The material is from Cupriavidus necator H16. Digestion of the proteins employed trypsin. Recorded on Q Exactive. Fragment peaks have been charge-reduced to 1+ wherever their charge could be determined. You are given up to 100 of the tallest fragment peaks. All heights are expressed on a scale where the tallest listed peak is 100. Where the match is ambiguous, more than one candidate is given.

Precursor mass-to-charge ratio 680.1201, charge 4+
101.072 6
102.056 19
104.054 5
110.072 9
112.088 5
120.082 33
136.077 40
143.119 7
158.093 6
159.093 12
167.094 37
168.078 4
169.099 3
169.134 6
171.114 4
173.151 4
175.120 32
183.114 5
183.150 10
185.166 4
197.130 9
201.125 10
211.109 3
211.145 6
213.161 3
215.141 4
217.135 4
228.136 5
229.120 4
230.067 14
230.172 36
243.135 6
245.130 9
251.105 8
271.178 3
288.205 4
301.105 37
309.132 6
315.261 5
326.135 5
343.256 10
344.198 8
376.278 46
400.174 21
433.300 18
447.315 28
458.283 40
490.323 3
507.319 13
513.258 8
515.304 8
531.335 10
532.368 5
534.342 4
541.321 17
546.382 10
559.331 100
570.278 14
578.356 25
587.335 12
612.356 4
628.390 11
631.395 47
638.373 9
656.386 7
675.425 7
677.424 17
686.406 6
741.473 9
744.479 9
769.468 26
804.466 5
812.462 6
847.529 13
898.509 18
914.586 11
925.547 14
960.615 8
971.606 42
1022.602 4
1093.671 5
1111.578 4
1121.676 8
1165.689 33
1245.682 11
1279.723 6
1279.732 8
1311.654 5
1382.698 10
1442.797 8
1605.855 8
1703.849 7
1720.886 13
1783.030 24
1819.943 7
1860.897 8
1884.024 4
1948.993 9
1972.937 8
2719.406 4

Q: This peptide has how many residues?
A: 21 residues.

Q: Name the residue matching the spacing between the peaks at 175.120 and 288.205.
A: A gap of 113.085 fits leucine or isoleucine (L/I), residue mass 113.084.

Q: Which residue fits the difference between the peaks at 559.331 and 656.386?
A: Subtraction gives 97.055, which matches the residue mass of proline (P) (97.053).

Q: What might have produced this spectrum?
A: (tmt)-IDTPIEVDYYNH(cam)GGILPFVLR
Match probability: 0.90
Other possibilities: none

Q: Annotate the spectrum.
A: 102.056 [imm E], 110.072 [imm H], 112.088 [imm R-NH3], 120.082 [imm F], 136.077 [imm Y], 143.119 [internal GI-CO], 158.093 [y1-NH3], 171.114 [internal GI], 175.120 [y1], 183.150 [internal PI-CO], 185.166 [internal VL-CO], 201.125 [internal EV-CO], 211.109 [internal EV-H2O], 211.145 [internal PI], 213.161 [internal VL], 215.141 [internal IE-CO], 217.135 [internal PF-CO], 228.136 [internal GGI], 229.120 [internal EV], 230.172 [whole tag], 243.135 [internal IE], 245.130 [internal PF], 271.178 [y2-NH3], 288.205 [y2], 309.132 [internal NH(cam)], 315.261 [a1], 343.256 [b1], 344.198 [internal PFV], 458.283 [b2], 531.335 [a3], 534.342 [y4], 541.321 [b3-H2O], 559.331 [b3], 628.390 [a4], 631.395 [y5], 638.373 [b4-H2O], 656.386 [b4], 741.473 [a5], 744.479 [y6], 769.468 [b5], 898.509 [b6], 914.586 [y8], 971.606 [y9], 1165.689 [y10], 1279.723 [y11], 1442.797 [y12], 1605.855 [y13], 1703.849 [y14-NH3], 1720.886 [y14], 1819.943 [y15], 1860.897 [b14], 1948.993 [y16]

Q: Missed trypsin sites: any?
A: No missed cleavages.

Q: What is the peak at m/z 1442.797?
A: m/z 1442.797 represents y12, namely the last 12 residues (YNHGGILPFVLR), charge 1+.

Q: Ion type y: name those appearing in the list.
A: y1, y2, y4, y5, y6, y8, y9, y10, y11, y12, y13, y14, y15 and y16.